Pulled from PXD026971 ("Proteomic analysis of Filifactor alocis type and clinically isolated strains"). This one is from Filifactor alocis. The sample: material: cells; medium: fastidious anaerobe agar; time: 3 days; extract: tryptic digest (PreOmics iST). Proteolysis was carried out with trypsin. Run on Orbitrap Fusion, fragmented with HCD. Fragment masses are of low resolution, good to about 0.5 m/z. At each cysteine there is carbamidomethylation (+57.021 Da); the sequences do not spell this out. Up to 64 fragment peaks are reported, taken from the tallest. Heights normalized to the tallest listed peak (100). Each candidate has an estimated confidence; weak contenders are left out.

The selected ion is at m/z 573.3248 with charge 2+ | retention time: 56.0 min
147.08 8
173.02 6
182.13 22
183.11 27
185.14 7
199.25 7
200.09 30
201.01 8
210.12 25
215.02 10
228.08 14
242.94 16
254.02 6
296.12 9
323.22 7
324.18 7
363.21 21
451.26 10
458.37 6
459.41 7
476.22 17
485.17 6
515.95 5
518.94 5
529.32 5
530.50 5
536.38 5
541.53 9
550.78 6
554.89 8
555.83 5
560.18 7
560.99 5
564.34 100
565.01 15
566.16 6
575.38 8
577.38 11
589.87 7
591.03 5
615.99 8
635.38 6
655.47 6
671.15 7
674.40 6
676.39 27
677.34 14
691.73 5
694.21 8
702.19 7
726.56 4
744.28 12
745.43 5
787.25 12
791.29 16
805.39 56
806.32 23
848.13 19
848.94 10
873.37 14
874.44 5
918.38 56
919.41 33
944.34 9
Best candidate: QVIETVLSEK (confident)
Formula: C50H88N12O18
Theoretical neutral mass: 1144.6340 Da
Protein match: Arginine--tRNA ligase (argS, D6GS34)
Order not fixed by the main ion series: Q1-V2, S8-E9
Peak annotations:
147.08,y1+
200.09,a2+
210.12,b2-H2O+
228.08,b2+
323.22,b3-H2O+
324.18,b3-NH3+
363.21,y3+
476.22,y4+
564.34,p-H2O++
575.38,y5+
676.39,y6+
677.34,y6+ M+1
805.39,y7+
806.32,y7+ M+1
918.38,y8+
919.41,y8+ M+1